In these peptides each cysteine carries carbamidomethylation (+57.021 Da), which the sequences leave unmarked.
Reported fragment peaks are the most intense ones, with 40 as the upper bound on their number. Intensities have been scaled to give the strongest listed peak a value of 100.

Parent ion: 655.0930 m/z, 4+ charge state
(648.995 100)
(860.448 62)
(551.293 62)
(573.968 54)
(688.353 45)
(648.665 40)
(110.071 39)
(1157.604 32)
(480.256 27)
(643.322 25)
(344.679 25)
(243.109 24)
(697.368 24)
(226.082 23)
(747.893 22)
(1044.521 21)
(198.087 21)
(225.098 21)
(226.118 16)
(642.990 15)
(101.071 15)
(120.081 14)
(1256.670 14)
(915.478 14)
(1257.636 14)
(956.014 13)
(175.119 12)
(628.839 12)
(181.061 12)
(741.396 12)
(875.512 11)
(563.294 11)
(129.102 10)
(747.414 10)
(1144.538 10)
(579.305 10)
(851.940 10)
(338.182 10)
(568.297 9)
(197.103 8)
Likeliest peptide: GSSFQTVSALHRENLN(deam)KLMTNLR
Estimated confidence: less likely
Other possibilities: GSSFQTVSALHREN(deam)LNKLMTNLR - less likely
The fragments leave the site open.
Precursor neutral mass: 2616.343 Da
Fragment assignments for the leading candidate:
(648.995 100) none
(860.448 62) none
(551.293 62) none
(573.968 54) none
(688.353 45) none
(648.665 40) none
(110.071 39) imm(H)
(1157.604 32) none
(480.256 27) none
(643.322 25) none
(344.679 25) none
(243.109 24) none
(697.368 24) none
(226.082 23) none
(747.893 22) none
(1044.521 21) none
(198.087 21) none
(225.098 21) none
(226.118 16) none
(642.990 15) none
(101.071 15) imm(Q)
(120.081 14) imm(F)
(1256.670 14) none
(915.478 14) none
(1257.636 14) none
(956.014 13) y16 2+
(175.119 12) y1
(628.839 12) none
(181.061 12) none
(741.396 12) none
(875.512 11) y7
(563.294 11) none
(129.102 10) none
(747.414 10) y6
(1144.538 10) none
(579.305 10) none
(851.940 10) none
(338.182 10) none
(568.297 9) none
(197.103 8) none

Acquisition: The analysed material came from Homo sapiens. Recorded for this sample: material: right atrium biopsy; clinical group: mitral valve regurgitation; fraction: 5. The peptides come from proteins digested with trypsin. Instrument: Q Exactive, HCD.